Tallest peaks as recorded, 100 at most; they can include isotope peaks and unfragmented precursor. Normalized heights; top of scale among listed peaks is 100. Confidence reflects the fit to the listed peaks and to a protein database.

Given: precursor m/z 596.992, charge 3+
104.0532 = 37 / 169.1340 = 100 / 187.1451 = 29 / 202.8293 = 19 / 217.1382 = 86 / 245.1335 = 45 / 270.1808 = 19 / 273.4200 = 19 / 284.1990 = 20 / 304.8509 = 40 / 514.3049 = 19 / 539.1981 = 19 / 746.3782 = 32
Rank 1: LMLLGVMATINQELDK, low, 60%
Measured neutral mass: 1787.954 Da
Peak assignments:
746.3782	y6
245.1335	b2 +LM
217.1382	a2
270.1808	internal LGV
284.1990	internal LLG
104.0532	immonium M

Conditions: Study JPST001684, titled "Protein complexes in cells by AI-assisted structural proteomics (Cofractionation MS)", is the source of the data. Sample origin: Bacillus subtilis subsp. subtilis str. 168. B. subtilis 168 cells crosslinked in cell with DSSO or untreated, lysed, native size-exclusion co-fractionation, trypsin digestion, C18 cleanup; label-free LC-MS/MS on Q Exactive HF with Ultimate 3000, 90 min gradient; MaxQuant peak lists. Experimental condition: strain: 168. The peptides come from proteins digested with trypsin.